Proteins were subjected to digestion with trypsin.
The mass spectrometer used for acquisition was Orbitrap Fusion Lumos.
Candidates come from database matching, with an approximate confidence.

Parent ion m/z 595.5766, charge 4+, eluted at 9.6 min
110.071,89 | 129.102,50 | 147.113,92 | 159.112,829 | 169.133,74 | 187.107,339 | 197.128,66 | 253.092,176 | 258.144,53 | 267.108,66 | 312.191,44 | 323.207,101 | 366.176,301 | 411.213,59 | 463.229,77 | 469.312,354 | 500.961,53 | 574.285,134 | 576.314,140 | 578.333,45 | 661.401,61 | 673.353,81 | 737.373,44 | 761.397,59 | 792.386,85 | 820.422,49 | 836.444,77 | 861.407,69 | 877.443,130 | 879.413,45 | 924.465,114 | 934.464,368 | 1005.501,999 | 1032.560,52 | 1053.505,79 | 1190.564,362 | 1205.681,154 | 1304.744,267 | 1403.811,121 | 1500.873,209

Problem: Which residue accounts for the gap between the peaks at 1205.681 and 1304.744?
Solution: The match is valine (V): gap 99.063, residue mass 99.068.

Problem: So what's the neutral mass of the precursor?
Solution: Applying (m/z − 1.00728) × 4 yields 2378.277 Da.

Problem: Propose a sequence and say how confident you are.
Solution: DHIPITDSPVVVQQHMLPPKK - 99%

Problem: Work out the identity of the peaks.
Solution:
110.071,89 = H immonium | 129.102,50 = y1-H2O | 147.113,92 = y1 | 159.112,829 = ? | 169.133,74 = ? | 187.107,339 = ? | 197.128,66 = ? | 253.092,176 = b2 | 258.144,53 = ? | 267.108,66 = ? | 312.191,44 = int PIT | 323.207,101 = int PPK | 366.176,301 = b3 | 411.213,59 = ? | 463.229,77 = b4 | 469.312,354 = y4 | 500.961,53 = y13^3+ | 574.285,134 = ? | 576.314,140 = b5 | 578.333,45 = ? | 661.401,61 = ? | 673.353,81 = ? | 737.373,44 = ? | 761.397,59 = ? | 792.386,85 = b7 | 820.422,49 = ? | 836.444,77 = ? | 861.407,69 = b8-H2O | 877.443,130 = ? | 879.413,45 = b8 | 924.465,114 = ? | 934.464,368 = ? | 1005.501,999 = ? | 1032.560,52 = ? | 1053.505,79 = ? | 1190.564,362 = ? | 1205.681,154 = y10 | 1304.744,267 = y11 | 1403.811,121 = y12 | 1500.873,209 = y13

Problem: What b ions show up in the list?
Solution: b2, b3, b4, b5, b7 and b8.

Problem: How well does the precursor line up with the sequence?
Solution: Error in ppm: -0.3 (calculated m/z 595.5768).